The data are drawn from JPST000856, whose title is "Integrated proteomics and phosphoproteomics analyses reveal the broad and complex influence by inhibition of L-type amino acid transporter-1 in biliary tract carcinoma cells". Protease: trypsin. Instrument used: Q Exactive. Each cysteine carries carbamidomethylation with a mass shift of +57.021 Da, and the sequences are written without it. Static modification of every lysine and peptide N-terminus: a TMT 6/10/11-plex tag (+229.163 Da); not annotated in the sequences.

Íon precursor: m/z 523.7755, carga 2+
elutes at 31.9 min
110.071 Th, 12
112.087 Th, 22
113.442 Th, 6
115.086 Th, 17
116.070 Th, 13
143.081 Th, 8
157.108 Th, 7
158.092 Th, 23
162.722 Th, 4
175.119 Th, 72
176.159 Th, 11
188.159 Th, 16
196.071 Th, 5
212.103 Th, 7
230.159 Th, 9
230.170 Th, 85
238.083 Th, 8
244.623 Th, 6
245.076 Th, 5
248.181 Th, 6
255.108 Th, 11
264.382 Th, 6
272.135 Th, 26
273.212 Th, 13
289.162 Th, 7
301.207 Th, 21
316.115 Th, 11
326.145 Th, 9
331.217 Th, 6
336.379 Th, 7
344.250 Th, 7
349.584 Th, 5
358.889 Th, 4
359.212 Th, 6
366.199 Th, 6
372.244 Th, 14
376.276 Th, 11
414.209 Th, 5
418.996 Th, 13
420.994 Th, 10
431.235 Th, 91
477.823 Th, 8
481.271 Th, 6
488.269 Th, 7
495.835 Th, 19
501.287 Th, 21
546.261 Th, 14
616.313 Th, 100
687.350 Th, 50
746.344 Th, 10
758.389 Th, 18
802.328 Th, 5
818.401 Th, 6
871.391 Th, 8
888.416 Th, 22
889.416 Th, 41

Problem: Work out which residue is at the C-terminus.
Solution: R (arginine).

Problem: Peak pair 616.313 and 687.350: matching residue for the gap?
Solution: Gap 71.037: alanine (A), residue mass 71.037.

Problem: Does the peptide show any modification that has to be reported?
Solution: Negative.

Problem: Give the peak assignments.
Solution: 175.12: y1+ +R, 289.16: y2+ +N, 431.24: y4+ +AA, 546.26: y5+ +D, 746.34: y7+ +AE, 301.21: b1+ +A, 372.24: b2+ +A, 501.29: b3+ +E, 616.31: b4+ +D, 687.35: b5+ +A, 758.39: b6+ +A, 157.11: y1-H2O+, 158.09: y1-NH3+, 272.14: y2-NH3+, 414.21: y4-NH3+, 273.21: a1+, 344.25: a2+, 115.09: AA-CO internal, 143.08: AA internal, 245.08: ED internal, 316.12: AED internal, 112.09: immonium R-NH3, 230.17: cleaved tag

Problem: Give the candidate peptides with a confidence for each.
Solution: AAEDAANR 0.99

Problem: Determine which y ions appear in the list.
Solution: y1, y2, y4, y5 and y7.